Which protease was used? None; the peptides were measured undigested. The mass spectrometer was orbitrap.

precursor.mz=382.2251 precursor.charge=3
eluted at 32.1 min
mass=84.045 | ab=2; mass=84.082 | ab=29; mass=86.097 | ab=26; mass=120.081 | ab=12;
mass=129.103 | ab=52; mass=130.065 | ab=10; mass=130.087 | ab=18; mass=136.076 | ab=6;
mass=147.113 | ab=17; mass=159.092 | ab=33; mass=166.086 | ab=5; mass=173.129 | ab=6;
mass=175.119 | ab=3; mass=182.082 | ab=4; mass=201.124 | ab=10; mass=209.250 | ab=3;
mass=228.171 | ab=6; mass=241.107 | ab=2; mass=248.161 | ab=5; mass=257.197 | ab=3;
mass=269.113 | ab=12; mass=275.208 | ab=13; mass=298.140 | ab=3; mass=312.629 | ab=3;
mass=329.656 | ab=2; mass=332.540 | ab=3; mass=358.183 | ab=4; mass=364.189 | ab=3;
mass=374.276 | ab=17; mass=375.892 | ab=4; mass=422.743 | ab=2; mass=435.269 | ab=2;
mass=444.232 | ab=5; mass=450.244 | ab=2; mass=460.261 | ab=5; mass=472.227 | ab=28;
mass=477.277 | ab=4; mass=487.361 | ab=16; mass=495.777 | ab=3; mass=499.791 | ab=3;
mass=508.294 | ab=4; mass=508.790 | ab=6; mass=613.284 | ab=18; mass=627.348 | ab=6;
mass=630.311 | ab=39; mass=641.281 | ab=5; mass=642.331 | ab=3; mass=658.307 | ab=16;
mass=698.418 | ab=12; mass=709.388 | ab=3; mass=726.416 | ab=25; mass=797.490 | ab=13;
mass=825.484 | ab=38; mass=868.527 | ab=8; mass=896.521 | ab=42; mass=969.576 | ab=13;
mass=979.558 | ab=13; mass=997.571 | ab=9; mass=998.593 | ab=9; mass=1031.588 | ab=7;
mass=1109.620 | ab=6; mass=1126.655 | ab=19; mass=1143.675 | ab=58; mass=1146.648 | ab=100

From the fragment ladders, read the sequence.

Since the precursor at m/z 382.2251 has charge 3+, its neutral mass is 1143.653 Da.

y series, C-terminal residue first, counted from water plus a proton (19.018):
y1 147.113: +128.095 = K
y2 275.208: +128.095 = K
y3 374.276: +99.068 = V
y4 487.361: +113.085 = L/I
From the last y ion up to MH+: 657.30 = a gap, not read here

Stepping through the b ions from the N-terminus, beginning from a proton (1.007):
b? 358.183: +357.176 = a gap, not read here
b? 472.227: +114.044 = N
b? 658.307: +186.080 = W

Sequence with mass gaps: [gap 357.176]NWLVKK. Leu and Ile weigh the same, so both are written L.

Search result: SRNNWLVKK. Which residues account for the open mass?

357.176: SRN, 357.176 by calculation
The whole peptide comes to 1143.651 Da, against 1143.653 measured.

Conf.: near certain, 99%
Peak annotations: 147.11 (y1) | 275.21 (y2) | 374.28 (y3) | 487.36 (y4) | 358.18 (b3) | 472.23 (b4) | 658.31 (b5) | 329.66 (b5²⁺) | 129.10 (y1-H2O) | 130.09 (y1-NH3) | 257.20 (y2-H2O) | 641.28 (b5-NH3) | 444.23 (a4) | 630.31 (a5) | 84.08 (imm. K-NH3) | 86.10 (imm. L/I) | 159.09 (imm. W)